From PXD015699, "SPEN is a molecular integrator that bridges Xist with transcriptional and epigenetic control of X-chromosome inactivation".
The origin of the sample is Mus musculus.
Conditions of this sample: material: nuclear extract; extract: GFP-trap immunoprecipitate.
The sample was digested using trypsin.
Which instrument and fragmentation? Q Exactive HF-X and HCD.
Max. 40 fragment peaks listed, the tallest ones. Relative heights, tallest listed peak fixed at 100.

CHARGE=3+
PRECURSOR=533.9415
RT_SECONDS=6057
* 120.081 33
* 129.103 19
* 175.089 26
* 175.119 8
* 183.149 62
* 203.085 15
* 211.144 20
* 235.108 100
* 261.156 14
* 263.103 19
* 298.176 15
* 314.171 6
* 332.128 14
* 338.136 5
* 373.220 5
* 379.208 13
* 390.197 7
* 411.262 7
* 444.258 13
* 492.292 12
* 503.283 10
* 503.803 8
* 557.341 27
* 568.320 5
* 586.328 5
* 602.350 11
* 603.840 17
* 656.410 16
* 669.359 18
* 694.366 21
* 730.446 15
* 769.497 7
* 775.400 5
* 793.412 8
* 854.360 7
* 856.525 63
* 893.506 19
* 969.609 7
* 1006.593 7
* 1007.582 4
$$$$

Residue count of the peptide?
Its length is 14 residues.

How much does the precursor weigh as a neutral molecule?
The value is 1598.803 Da, the product of (m/z − 1.00728) and 3.

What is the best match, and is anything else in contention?
1) DFMAELYKVLEGGK, 0.99

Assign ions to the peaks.
120.081 -> immonium F, 129.103 -> y1-H2O+, 175.089 -> internal MA-CO, 203.085 -> internal MA, 235.108 -> a2+, 261.156 -> y3+, 263.103 -> b2+, 314.171 -> internal AEL, 332.128 -> internal MAE, 390.197 -> y4+, 503.283 -> y5+, 503.803 -> y9++, 568.320 -> y10++, 602.350 -> y6+, 603.840 -> y11++, 669.359 -> y12++, 730.446 -> y7+, 893.506 -> y8+, 1006.593 -> y9+

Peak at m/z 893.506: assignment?
What appears at m/z 893.506 is y8+, namely the last 8 residues (YKVLEGGK), charge 1+.

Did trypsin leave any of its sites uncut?
The number of missed sites is 1: after K8.

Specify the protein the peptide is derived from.
ATP-dependent DNA helicase DDX11 (Ddx11, Q6AXC6), residues 25 to 38.

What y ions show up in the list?
y3, y4, y5, y6, y7, y8, y9, y10, y11 and y12.